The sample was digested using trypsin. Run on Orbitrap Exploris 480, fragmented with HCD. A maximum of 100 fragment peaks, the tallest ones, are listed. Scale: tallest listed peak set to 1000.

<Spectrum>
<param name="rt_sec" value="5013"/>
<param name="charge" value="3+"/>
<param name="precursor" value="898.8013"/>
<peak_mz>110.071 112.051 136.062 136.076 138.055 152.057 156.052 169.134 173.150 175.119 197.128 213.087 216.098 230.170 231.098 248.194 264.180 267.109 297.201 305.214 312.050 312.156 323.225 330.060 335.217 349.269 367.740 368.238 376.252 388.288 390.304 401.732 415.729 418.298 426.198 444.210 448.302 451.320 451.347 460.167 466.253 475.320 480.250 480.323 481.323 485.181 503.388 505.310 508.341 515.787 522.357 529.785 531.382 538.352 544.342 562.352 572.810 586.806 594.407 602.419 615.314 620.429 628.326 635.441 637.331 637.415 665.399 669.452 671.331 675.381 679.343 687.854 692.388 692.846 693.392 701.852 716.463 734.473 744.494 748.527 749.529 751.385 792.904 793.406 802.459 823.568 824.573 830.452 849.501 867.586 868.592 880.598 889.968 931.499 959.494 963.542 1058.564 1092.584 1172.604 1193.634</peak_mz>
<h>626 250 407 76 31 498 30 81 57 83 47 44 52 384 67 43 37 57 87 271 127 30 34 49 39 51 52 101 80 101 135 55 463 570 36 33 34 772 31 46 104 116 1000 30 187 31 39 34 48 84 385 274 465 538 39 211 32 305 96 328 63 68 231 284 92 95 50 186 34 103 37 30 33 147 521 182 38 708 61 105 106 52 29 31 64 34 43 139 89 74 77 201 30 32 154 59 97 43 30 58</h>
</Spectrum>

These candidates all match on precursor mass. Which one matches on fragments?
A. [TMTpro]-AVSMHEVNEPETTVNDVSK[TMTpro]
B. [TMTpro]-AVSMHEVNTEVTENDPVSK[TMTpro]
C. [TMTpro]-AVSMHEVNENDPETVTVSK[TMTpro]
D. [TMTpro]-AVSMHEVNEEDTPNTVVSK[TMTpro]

Chosen: B ([TMTpro]-AVSMHEVNTEVTENDPVSK[TMTpro]). The b and y ion matches total 15 for A, 24 for B, 15 for C and 15 for D.

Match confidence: 0.99
Marked peaks: y1 = 451.32; y2 = 538.35; y3 = 637.42; y4 = 734.47; y4^2 = 367.74; y5 = 849.50; y6 = 963.54; y7 = 1092.58; y8 = 1193.63; b1 = 376.25; b2 = 475.32; b3 = 562.35; b4 = 693.39; b5 = 830.45; b5^2 = 415.73; b6 = 959.49; b6^2 = 480.25; b7 = 1058.56; b7^2 = 529.79; b8 = 1172.60; b8^2 = 586.81; b9^2 = 637.33; b10^2 = 701.85; b11^2 = 751.39; y4-H2O = 716.46; b3-H2O = 544.34; b4-H2O = 675.38; b9-H2O^2 = 628.33; b10-H2O^2 = 692.85; b12-H2O^2 = 792.90; a4 = 665.40; a5 = 802.46; a6 = 931.50; PV-CO internal = 169.13; PV internal = 197.13; DP internal = 213.09; NT internal = 216.10; TE internal = 231.10; HE internal = 267.11; DPV internal = 312.16; NDPV internal = 426.20; EVNT internal = 444.21; TEND internal = 460.17; SMHE internal = 485.18; imm(H) = 110.07; whole tag = 305.21; b12-H2O^2 M+1 = 793.41